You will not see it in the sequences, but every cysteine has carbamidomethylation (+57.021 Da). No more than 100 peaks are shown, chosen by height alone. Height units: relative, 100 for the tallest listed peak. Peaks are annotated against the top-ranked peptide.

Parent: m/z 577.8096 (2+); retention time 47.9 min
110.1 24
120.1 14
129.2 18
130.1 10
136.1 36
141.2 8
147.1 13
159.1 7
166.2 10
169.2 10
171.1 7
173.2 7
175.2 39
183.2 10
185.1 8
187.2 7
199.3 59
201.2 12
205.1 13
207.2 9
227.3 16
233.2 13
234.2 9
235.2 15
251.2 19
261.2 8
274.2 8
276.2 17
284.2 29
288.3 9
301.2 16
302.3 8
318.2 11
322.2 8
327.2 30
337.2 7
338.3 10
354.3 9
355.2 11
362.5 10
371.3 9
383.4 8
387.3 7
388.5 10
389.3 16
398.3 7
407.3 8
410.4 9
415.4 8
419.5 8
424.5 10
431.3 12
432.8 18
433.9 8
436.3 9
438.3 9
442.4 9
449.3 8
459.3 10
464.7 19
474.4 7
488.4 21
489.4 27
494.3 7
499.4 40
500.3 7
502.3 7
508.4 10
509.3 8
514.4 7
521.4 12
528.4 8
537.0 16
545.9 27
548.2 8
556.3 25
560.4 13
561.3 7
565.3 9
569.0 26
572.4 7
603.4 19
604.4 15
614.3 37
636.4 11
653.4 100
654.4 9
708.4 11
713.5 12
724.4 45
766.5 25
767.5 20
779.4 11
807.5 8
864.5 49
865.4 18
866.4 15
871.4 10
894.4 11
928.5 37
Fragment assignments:
175.2 → y1
322.2 → y2
459.3 → y3
556.3 → y4
653.4 → y5
327.2 → y5++
724.4 → y6
871.4 → y7
436.3 → y7++
928.5 → y8
521.4 → y9++
227.3 → b2
284.2 → b3
431.3 → b4
502.3 → b5
636.4 → y5-NH3
199.3 → a2
474.4 → a5
569.0 → prec-H2O++
110.1 → imm. H
120.1 → imm. F
654.4 → y5 isotope
Possible identities: {"LLGM[Oxidation]APPHFR": 0.99}
Modifications: oxidation on M4 | Molecular formula: C53H83N15O12S | Monoisotopic mass: 1153.6066 Da | Intensity explained: 35% | Bonds covered: 9 of 9 | Order not shown by the fragments: none

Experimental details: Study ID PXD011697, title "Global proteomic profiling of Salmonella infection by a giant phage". Protease: trypsin. The measurements were made on Orbitrap Fusion Lumos. Fragment m/z values are accurate only to about 0.5.